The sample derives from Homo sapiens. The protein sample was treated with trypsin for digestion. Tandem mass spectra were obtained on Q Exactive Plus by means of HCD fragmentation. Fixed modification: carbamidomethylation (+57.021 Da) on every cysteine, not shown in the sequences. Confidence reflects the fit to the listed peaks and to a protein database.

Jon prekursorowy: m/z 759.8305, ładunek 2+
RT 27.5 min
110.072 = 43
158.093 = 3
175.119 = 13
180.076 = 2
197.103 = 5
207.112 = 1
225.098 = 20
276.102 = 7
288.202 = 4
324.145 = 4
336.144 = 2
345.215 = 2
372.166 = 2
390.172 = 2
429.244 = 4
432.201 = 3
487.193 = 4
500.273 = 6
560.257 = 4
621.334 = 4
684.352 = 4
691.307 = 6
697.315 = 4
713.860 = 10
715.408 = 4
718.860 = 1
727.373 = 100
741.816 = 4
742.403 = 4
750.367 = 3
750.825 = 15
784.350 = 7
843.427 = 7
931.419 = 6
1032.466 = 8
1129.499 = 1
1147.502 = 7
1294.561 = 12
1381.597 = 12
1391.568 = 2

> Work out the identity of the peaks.
| m/z | ion |
|---|---|
| 110.072 | imm(H) |
| 197.103 | a2 |
| 225.098 | b2 |
| 276.102 | y2 |
| 372.166 | b3 |
| 432.201 | y3 |
| 487.193 | b4 |
| 560.257 | y4 |
| 691.307 | y11++ |
| 697.315 | y5 |
| 750.825 | parent-H2O++ |
| 784.350 | y6 |
| 931.419 | y7 |
| 1032.466 | y8 |
| 1147.502 | y9 |
| 1294.561 | y10 |
| 1381.597 | y11 |

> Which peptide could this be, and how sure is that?
- HSFDTFSHQRPC 0.99

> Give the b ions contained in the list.
b2, b3 and b4.

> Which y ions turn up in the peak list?
y2, y3, y4, y5, y6, y7, y8, y9, y10 and y11.

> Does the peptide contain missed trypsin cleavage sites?
No.

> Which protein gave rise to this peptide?
Aldehyde dehydrogenase family 3 member A2 (ALDH3A2, P51648), residues 414 to 425.